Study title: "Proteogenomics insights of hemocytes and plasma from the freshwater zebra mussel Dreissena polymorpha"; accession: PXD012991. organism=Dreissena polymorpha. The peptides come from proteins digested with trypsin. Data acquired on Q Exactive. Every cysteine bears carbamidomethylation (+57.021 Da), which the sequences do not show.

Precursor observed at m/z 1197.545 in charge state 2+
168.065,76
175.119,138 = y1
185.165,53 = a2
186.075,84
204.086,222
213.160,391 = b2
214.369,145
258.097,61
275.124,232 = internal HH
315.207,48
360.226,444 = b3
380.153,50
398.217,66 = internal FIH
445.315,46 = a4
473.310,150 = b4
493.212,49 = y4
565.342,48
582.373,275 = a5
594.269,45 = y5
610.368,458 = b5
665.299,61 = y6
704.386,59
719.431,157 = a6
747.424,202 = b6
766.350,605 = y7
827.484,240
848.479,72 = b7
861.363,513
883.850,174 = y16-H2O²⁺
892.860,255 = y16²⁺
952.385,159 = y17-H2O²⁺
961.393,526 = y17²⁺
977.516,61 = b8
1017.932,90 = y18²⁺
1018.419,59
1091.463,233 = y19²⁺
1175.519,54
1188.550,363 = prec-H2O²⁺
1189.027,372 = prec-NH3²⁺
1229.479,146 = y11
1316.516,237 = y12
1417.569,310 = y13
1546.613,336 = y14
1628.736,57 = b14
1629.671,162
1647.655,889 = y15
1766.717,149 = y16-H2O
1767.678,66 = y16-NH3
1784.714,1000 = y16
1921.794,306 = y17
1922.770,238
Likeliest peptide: VIFIHHTETSSCTDTATCSAR [99%]
Calculated monoisotopic mass: 2393.0740 Da
Intensity explained: 82%
Bonds covered: 14 of 20
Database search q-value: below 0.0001
Protein's organism: Dreissena polymorpha
Measured neutral mass: 2393.075 Da